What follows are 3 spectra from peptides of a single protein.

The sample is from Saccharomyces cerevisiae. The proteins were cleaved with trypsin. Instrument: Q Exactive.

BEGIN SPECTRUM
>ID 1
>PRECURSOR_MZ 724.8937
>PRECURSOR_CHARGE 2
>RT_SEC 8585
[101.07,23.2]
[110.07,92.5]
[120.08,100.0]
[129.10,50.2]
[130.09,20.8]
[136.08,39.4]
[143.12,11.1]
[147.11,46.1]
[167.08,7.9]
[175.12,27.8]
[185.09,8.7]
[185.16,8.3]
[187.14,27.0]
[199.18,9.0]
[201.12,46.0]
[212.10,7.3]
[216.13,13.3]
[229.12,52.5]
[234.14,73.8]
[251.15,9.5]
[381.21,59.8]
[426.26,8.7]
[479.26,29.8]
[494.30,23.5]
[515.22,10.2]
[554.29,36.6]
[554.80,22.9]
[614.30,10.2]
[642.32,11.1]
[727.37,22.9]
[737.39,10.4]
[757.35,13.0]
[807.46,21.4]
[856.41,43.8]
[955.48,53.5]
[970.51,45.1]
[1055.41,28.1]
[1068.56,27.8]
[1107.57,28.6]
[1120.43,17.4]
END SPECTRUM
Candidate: DLLHYDVVIFSK (prob. 99%)
Fragment ions:
110.07: H immonium
120.08: F immonium
129.10: y1-H2O
130.09: y1-NH3
136.08: Y immonium
147.11: y1
201.12: a2
216.13: y2-H2O
229.12: b2
234.14: y2
251.15: int LH
381.21: y3
479.26: b4
494.30: y4
515.22: int HYDV
554.29: y9++
642.32: b5
757.35: b6
807.46: y7
856.41: b7
955.48: b8
970.51: y8
1068.56: b9
1107.57: y9

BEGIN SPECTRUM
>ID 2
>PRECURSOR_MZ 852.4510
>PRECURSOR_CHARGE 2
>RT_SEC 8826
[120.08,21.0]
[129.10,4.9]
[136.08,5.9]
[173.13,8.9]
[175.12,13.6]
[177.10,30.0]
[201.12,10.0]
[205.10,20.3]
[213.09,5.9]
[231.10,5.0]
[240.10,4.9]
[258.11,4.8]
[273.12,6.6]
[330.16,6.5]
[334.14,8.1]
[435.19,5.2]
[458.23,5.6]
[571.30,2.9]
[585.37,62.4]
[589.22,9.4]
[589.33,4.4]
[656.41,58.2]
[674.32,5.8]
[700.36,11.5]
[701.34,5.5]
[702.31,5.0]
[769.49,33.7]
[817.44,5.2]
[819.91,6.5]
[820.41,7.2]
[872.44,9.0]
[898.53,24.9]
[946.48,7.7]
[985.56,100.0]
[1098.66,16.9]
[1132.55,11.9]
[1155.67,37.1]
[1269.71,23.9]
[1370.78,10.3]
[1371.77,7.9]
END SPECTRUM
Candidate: GFETNGLSEIAPSILR (prob. 99%)
Fragment ions:
120.08: F immonium
173.13: int LS-CO
175.12: y1
177.10: a2
201.12: int LS
205.10: b2
213.09: int ET-H2O
231.10: int ET
273.12: int TNG
330.16: int LSE
334.14: b3
435.19: b4
585.37: y5
589.22: b6-NH3
656.41: y6
702.31: b7-NH3
769.49: y7
898.53: y8
985.56: y9
1098.66: y10
1155.67: y11
1269.71: y12

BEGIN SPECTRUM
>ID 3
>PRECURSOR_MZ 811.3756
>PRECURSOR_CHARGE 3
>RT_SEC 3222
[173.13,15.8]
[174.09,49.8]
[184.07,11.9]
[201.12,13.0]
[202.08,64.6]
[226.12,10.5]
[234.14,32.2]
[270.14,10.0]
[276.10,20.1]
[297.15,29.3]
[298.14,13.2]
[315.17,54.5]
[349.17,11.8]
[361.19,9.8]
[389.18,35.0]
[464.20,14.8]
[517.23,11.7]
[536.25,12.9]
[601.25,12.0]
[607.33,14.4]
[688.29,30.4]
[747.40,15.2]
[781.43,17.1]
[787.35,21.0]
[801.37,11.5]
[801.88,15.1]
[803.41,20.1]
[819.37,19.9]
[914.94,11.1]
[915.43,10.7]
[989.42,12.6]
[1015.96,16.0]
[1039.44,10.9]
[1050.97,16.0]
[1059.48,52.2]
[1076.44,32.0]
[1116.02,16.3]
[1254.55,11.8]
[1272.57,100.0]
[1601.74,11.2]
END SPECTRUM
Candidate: NSLSSDNLSNKPVSSDVSHDDSK (prob. 99%)
Fragment ions:
173.13: int SL-CO
174.09: a2
184.07: b2-H2O
201.12: int SL
202.08: b2
234.14: y2
297.15: b3-H2O
298.14: b3-NH3
315.17: b3
349.17: y3
464.20: y4
601.25: y5
688.29: y6
787.35: y7
801.37: y15++
801.88: y15++ 13C
914.94: y17++
989.42: y9
1015.96: y19++
1050.97: y20-NH3++
1059.48: y20++
1076.44: y10
1116.02: y21++
1254.55: y12-H2O
1272.57: y12
1601.74: y15

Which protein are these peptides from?
Arrestin-related trafficking adapter 6 (ALY1, P36117).

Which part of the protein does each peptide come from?
GFETNGLSEIAPSILR (51-66), NSLSSDNLSNKPVSSDVSHDDSK (181-203), DLLHYDVVIFSK (349-360).

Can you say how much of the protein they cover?
The peptides include 51 of the 915 residues of the protein (6%).